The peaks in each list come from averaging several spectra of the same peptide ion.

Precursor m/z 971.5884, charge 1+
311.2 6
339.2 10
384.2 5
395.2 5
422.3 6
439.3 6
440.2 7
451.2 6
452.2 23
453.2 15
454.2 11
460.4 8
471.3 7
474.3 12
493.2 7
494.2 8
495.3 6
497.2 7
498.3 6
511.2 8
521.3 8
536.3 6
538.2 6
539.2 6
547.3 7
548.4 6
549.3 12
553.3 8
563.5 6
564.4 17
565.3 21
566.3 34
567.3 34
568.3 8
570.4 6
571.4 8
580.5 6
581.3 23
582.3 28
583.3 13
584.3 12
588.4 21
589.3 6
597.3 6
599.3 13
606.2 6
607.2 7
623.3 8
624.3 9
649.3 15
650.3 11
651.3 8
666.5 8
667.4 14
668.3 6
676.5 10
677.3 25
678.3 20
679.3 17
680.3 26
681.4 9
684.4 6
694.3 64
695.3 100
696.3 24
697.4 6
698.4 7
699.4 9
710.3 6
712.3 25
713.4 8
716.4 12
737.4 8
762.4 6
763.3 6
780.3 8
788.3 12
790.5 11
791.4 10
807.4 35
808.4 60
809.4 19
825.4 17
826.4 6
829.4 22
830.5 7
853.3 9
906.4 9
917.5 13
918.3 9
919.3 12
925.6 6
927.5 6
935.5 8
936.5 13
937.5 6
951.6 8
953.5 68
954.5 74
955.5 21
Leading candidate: AALQNTILK
Est. probability: 0.99
Modifications: none
Molecular formula: C43H78N12O13
Calculated monoisotopic mass: 970.5811 Da
Intensity explained: 43%
Cleavages seen: 7 of 8
Protein's organism: Escherichia coli
Fragment ions: 695.3 = b7-NH3+, 954.5 = precursor-NH3+, 953.5 = precursor-H2O+, 694.3 = b7-H2O+, 808.4 = b8-NH3+, 807.4 = b8-H2O+, 712.3 = b7+, 696.3 = b7-NH3+ 13C, 581.3 = b6-H2O+, 829.4 = y7+, 588.4 = y5+, 809.4 = b8-NH3+ 13C, 825.4 = b8+, 599.3 = b6+, 474.3 = y4+, 716.4 = y6+, 713.4 = b7+ 13C, 830.5 = y7+ 13C, 589.3 = y5+ 13C, 826.4 = b8+ 13C

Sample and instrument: Sample source (organism): Escherichia coli. For these spectra the fragmentation method was CID. The fragment scans are low resolution (about ±0.5 m/z).